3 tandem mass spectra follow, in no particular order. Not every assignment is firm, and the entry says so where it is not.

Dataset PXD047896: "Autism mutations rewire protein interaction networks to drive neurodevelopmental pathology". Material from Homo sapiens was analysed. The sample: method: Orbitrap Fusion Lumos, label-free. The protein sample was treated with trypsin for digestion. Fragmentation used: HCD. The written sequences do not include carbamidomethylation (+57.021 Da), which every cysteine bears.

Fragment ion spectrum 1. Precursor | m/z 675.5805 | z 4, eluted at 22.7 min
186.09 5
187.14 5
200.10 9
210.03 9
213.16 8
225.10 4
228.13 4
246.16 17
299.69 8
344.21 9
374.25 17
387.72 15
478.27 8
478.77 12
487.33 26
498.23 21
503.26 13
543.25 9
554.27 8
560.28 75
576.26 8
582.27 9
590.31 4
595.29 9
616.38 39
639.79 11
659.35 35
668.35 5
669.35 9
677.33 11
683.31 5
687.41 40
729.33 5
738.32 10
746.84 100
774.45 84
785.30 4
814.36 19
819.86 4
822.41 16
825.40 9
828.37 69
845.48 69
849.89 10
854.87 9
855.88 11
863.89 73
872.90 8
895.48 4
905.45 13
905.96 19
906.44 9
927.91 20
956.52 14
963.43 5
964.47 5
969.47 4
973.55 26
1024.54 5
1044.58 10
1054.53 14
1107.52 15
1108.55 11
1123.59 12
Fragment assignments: none made
Suggested sequence: unknown
Observed mass: 2698.293 Da

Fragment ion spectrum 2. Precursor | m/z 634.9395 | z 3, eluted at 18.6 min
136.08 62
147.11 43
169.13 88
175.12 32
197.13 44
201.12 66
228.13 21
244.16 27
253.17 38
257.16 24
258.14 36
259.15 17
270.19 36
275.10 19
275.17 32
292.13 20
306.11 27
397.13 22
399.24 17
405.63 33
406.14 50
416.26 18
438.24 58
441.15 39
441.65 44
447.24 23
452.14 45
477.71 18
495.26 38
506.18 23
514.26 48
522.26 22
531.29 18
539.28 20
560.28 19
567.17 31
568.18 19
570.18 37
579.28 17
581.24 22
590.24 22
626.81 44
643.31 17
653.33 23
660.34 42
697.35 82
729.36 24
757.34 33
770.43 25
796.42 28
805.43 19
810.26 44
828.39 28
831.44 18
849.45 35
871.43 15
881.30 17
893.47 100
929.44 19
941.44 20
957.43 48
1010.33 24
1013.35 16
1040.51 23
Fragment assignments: Y immonium = 136.08; y_1 = 147.11; b_2-17 = 253.17; y_2-18 = 257.16; y_2-17 = 258.14; b_2 = 270.19; y_2 = 275.17; b_6^2 = 405.63; y_3 = 438.24; b_7^2 = 441.15; y_8^2 = 447.24; b_3 = 452.14; y_4-17 = 522.26; y_4 = 539.28; b_4 = 567.17; y_6 = 697.35; y_7 = 796.42; b_6 = 810.26; b_7 = 881.30; y_8 = 893.47; b_8 = 1010.33
Suggested sequence: LREDENAEPVGTTYQK with an iron(III) ion in place of three protons (+52.911 Da); the site is not settled
Est. probability: 0.90
Protein: Drebrin (DBN1, Q16643); Taxon: Homo sapiens; Observed mass: 1901.797 Da

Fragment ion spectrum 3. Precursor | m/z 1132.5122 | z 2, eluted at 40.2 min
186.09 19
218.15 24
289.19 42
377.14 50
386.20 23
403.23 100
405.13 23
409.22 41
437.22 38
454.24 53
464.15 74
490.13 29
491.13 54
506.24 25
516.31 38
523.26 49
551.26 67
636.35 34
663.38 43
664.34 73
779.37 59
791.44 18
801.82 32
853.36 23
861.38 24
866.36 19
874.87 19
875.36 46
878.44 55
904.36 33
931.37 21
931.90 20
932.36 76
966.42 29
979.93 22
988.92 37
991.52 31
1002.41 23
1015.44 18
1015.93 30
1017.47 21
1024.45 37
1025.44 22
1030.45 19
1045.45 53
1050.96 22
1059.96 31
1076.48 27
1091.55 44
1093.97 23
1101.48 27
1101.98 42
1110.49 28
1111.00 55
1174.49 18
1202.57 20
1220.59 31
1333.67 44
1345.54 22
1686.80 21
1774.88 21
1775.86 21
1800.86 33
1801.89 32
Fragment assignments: none made
Suggested sequence: unknown
Observed mass: 2263.010 Da